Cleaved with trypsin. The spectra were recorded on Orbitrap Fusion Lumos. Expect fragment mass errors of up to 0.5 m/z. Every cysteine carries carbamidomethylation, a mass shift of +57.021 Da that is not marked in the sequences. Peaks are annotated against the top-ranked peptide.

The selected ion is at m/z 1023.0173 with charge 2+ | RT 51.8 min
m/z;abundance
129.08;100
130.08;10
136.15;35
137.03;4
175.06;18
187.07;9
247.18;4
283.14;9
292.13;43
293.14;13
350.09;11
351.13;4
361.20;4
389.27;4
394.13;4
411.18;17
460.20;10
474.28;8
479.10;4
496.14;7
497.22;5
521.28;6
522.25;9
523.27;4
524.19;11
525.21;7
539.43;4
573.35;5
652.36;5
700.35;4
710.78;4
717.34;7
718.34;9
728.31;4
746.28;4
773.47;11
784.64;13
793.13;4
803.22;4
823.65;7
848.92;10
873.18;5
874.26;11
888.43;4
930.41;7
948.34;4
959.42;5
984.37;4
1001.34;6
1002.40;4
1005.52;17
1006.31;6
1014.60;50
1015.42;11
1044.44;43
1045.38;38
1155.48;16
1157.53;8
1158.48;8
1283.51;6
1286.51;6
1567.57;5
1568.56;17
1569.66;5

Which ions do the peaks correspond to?
175.06 (y1 +R), 361.20 (y3 +SV), 474.28 (y4 +L), 717.34 (y6 +NE), 1044.44 (y9 +PTE), 1157.53 (y10 +I), 1567.57 (y14), 784.64 (y14 2+), 848.92 (y15 2+ +K), 187.07 (b2 +GE), 350.09 (b3 +Y), 888.43 (b8), 1001.34 (b9 +I), 700.35 (y6-NH3), 460.20 (b4-H2O), 984.37 (b9-NH3), 136.15 (imm Y), 351.13 (b3 iso1), 1002.40 (b9 iso1)

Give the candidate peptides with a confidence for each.
GEYKPGQQIPTENELSVR 99%

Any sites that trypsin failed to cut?
Missed sites: 0.